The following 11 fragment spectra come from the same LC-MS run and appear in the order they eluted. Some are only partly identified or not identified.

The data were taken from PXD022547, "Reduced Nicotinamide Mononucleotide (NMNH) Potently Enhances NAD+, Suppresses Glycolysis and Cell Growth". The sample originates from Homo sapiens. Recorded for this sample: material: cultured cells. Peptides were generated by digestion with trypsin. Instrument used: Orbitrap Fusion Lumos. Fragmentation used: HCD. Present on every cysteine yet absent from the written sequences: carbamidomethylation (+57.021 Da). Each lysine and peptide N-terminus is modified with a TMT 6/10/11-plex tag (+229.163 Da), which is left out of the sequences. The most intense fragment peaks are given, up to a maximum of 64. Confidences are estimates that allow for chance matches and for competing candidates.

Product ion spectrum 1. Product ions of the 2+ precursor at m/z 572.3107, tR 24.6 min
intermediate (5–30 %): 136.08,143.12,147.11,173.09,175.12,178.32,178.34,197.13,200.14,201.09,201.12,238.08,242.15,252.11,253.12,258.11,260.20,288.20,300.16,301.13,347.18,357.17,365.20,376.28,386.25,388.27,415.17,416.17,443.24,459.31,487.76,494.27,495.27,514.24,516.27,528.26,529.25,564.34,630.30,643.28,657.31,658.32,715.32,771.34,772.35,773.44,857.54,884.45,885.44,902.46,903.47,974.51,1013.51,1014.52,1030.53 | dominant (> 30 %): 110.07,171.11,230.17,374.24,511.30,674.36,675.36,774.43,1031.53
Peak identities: no ion series assigned
Proposed peptides: no confident match

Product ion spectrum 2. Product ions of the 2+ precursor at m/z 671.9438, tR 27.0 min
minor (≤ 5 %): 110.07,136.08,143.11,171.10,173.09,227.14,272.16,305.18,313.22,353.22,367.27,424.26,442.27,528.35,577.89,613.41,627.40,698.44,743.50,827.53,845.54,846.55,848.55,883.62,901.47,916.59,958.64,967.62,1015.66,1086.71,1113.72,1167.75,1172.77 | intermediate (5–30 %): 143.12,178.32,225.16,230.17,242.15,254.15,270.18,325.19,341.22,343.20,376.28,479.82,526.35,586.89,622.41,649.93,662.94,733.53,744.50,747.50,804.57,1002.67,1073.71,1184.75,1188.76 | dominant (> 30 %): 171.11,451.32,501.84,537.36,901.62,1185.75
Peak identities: no ion series assigned
Proposed peptides: unassigned

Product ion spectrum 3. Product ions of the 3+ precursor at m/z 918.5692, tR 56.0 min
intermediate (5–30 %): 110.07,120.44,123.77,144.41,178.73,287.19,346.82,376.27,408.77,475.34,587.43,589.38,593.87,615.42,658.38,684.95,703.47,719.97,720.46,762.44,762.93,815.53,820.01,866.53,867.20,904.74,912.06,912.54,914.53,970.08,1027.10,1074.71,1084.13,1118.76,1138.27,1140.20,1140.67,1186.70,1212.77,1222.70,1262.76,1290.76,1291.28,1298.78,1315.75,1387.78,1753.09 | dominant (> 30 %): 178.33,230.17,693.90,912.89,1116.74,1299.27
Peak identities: no ion series assigned
Proposed peptides: not identified

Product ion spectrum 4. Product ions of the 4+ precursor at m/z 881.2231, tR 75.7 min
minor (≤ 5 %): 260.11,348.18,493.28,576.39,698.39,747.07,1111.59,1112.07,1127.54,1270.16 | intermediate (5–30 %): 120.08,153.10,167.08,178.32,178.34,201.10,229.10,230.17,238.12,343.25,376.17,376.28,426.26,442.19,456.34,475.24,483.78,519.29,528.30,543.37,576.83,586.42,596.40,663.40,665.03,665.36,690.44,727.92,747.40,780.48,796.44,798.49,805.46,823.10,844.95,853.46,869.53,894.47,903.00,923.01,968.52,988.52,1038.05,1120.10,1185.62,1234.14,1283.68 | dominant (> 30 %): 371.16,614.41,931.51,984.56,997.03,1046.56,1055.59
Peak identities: no ion series assigned
Proposed peptides: unidentified

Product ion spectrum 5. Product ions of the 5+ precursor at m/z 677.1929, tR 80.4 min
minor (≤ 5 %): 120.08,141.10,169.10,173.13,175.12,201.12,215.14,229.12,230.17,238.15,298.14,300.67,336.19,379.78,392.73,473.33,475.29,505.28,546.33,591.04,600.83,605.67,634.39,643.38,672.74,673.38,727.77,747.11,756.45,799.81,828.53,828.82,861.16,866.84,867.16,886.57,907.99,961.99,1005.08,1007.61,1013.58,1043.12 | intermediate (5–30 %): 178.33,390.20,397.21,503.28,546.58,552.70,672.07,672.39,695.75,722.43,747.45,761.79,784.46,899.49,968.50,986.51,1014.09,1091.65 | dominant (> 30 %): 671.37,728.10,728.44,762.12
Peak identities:
141.10 int(PA-CO)
169.10 int(PA)
173.13 int(SL-CO)
175.12 y1
201.12 int(SL)
215.14 int(LT)
229.12 int(LD)
230.17 cleaved tag
379.78 y4++
390.20 b1
397.21 int(PALD)
475.29 a2
503.28 b2
552.70 y10+++
591.04 y11+++
643.38 a4
671.37 b4
672.07 y13+++
695.75 y14+++
728.10 y15+++
728.44 y15+++ M+1
761.79 y16+++
762.12 y16+++ M+1
784.46 b5
866.84 y19+++
899.49 b6
968.50 b7-H2O
986.51 b7
1007.61 y13++
1043.12 y14++
1091.65 y15++
Proposed peptides:
1. CIPALDSLTPANEDQKIGIEIIKR (prob. 0.99)
Elemental formula: C141[13C]12H260N35[15N]3O44S
Mass error: -0.9 ppm
Backbone bonds with an ion: 14 of 23
Protein: 60 kDa heat shock protein, mitochondrial (HSPD1, P10809)
Species: Homo sapiens

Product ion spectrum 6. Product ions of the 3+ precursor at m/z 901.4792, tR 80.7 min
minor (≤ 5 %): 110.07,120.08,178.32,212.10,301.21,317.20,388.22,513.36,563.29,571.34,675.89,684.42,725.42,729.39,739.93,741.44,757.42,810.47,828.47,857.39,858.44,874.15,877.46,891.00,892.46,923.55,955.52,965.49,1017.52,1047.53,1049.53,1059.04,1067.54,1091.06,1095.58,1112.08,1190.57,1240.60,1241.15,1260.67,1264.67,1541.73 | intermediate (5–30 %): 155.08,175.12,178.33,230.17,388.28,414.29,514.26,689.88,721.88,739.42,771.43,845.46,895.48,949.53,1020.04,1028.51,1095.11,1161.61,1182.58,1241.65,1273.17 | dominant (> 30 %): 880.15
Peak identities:
120.08 imm(F)
175.12 y1
230.17 cleaved tag
317.20 b1
388.28 a2
721.88 b8++
729.39 b5-CH4SO
858.44 b6-CH4SO
877.46 b11++
880.15 precursor-CH4SO+++
891.00 y14++
895.48 precursor-H2O+++
949.53 y9
955.52 y15++
1020.04 y16++
1047.53 y10-NH3
1049.53 b15++
1161.61 y11
1260.67 y12
1264.67 b19++
Proposed peptides:
1. SVM[Oxidation]TEEYKVPDGMVGFIIGR (prob. 0.90)
Elemental formula: C115[13C]8H198N26[15N]2O35S2
Mass error: -2.5 ppm
Backbone bonds with an ion: 9 of 19
Protein: Far upstream element-binding protein 1 (FUBP1, Q96AE4)
Species: Homo sapiens

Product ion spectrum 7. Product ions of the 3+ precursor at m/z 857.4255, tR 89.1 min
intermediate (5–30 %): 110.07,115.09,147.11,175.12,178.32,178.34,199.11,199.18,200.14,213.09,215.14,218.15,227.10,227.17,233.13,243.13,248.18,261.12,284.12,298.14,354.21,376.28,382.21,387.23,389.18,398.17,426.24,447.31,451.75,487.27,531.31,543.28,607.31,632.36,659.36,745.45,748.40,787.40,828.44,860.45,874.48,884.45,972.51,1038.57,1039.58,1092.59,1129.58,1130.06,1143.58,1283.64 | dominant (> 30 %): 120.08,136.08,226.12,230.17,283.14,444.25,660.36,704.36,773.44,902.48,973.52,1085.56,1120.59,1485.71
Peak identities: no ion series assigned
Proposed peptides: no peptide assigned

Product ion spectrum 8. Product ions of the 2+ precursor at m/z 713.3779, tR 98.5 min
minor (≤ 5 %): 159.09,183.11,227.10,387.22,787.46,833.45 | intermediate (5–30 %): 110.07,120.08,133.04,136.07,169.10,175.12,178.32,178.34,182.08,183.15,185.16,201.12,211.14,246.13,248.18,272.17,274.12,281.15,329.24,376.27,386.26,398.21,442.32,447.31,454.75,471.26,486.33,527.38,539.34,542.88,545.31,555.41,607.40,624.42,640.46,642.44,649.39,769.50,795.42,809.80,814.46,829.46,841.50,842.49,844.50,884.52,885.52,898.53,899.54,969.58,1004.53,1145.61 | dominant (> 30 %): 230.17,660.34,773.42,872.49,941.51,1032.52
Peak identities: no ion series assigned
Proposed peptides: no reliable match

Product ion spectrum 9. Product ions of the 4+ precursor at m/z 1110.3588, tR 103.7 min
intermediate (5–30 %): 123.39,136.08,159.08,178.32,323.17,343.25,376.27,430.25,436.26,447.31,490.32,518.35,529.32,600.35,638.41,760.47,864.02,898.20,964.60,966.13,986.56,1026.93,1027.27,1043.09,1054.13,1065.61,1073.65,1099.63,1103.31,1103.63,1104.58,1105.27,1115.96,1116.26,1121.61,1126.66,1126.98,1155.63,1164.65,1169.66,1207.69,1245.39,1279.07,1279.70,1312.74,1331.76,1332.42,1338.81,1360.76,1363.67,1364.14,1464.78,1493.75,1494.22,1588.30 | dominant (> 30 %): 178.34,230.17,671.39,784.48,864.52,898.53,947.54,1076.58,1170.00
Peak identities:
136.08 imm(Y)
159.08 int(GT)
230.17 cleaved tag
323.17 int(PPQ)
376.27 y1
430.25 b2
436.26 int(PPQI)
447.31 y2
518.35 y3
529.32 b3
600.35 b4
671.39 b5
760.47 y5
784.48 b6
864.52 y12++
947.54 b7
986.56 y14++
1043.09 y15++
1073.65 y8
1076.58 b8
1099.63 y16++
1121.61 y27+++
1155.63 b9-H2O
Proposed peptides:
1. AEVAAIYEPPQIGTQNSLELLEDPKAEVVDEIAAK (prob. 0.90)
Elemental formula: C190[13C]12H328N43[15N]3O64
Mass error: -1.8 ppm
Backbone bonds with an ion: 16 of 34
Protein: Nuclear protein localization protein 4 homolog (NPLOC4, Q8TAT6)
Species: Homo sapiens

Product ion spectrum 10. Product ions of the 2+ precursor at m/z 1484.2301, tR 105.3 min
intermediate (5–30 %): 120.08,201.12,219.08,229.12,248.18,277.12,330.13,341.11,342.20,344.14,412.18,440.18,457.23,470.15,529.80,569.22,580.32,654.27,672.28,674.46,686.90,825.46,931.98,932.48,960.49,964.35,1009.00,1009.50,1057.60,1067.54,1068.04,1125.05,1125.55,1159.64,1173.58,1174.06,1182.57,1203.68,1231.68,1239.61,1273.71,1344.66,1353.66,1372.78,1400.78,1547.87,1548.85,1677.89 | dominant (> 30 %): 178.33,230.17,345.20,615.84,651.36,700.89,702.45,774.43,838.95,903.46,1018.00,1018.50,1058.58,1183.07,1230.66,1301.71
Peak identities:
120.08 imm(F)
230.17 cleaved tag
330.13 int(DVD)
342.20 int(DLL)
344.14 int(DDL)
345.20 b1
457.23 int(DDLL)
674.46 a2
702.45 b2
838.95 b12++
903.46 b13++
931.98 b14++
932.48 b14++ M+1
960.49 b15++
1009.00 b16-H2O++
1009.50 b16-NH3++
1018.00 b16++
1018.50 b16++ M+1
1058.58 b6
1067.54 b17++
1068.04 b17++ M+1
1125.05 b18++
1125.55 b18++ M+1
1159.64 b7
1174.06 b19-NH3++
1182.57 b19++
1230.66 b8
1273.71 a9
1301.71 b9
1344.66 b22-NH3++
1372.78 a10
1400.78 b10
Proposed peptides:
1. DKPSGDTAAVFEEGGDVDDLLDMI (prob. 0.99)
Elemental formula: C122[13C]8H205N27[15N]2O47S
Mass error: -0.5 ppm
Backbone bonds with an ion: 15 of 23
Protein: X-ray repair cross-complementing protein 5 (XRCC5, P13010)
Species: Homo sapiens

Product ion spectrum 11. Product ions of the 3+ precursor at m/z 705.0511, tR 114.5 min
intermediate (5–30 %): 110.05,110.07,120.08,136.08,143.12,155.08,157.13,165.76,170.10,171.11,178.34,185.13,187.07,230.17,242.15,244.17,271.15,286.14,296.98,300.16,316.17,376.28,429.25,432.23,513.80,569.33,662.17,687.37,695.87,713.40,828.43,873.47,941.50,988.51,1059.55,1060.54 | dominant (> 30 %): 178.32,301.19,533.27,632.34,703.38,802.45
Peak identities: no ion series assigned
Proposed peptides: no confident match